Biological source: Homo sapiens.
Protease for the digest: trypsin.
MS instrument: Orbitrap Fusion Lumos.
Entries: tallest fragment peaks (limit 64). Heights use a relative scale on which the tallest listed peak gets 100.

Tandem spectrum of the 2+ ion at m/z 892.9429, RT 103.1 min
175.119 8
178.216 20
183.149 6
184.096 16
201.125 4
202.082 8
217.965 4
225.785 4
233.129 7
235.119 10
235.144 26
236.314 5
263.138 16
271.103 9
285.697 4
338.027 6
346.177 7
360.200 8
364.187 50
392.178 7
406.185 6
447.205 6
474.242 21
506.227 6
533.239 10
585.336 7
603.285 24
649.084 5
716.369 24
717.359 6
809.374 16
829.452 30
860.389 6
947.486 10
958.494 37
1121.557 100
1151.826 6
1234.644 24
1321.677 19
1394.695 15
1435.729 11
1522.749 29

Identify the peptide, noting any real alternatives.
VYSNSIYELLENGQR, probability 99%

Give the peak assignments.
175.119 -> y_1 | 201.125 -> int(SI) | 202.082 -> int(SN) | 235.144 -> a_2 | 263.138 -> b_2 | 346.177 -> int(SIY-H2O) | 360.200 -> y_3 | 364.187 -> int(SIY) | 474.242 -> y_4 | 533.239 -> b_5-H2O | 603.285 -> y_5 | 716.369 -> y_6 | 829.452 -> y_7 | 958.494 -> y_8 | 1121.557 -> y_9 | 1234.644 -> y_10 | 1321.677 -> y_11 | 1435.729 -> y_12 | 1522.749 -> y_13

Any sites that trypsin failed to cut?
Count: 0.

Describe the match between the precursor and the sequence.
Referenced to the computed m/z of 892.9443, the error is -1.6 ppm.

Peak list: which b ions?
b2.

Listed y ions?
y1, y3, y4, y5, y6, y7, y8, y9, y10, y11, y12 and y13.